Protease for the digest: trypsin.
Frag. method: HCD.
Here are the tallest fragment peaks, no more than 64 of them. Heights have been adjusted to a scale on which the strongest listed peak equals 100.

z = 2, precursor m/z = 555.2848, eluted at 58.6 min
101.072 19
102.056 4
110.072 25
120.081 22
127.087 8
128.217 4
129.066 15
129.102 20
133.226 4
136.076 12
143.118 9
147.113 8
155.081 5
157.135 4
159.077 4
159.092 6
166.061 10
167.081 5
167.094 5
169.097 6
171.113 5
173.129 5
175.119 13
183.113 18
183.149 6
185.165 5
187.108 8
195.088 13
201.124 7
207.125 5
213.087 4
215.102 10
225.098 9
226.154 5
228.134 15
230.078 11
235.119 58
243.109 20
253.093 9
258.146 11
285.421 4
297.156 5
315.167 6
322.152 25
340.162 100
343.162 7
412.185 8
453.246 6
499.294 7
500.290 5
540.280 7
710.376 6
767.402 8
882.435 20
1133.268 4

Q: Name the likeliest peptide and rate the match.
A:
1. GAVDGGLSIPHS (confident, 99%)

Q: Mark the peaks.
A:
243.109: y2
340.162: y3
453.246: y4
540.280: y5
767.402: y8
882.435: y9
129.066: b2
228.134: b3
343.162: b4
225.098: y2-H2O
322.152: y3-H2O
101.072: a2
315.167: a4
143.118: int AV-CO
171.113: int AV
173.129: int LS-CO
183.113: int LS-H2O
187.108: int VD-CO
201.124: int LS
207.125: int PH-CO
215.102: int VD
230.078: int DGG
235.119: int PH
258.146: int GLS
110.072: immonium H

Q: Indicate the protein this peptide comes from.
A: Large ribosomal subunit protein uL18 (RPL5, P46777, Homo sapiens), residues 165 to 176.

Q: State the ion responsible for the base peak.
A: That's y3 at m/z 340.162, in other words the last 3 residues (PHS), charge 1+.

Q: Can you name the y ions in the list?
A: y2, y3, y4, y5, y8 and y9.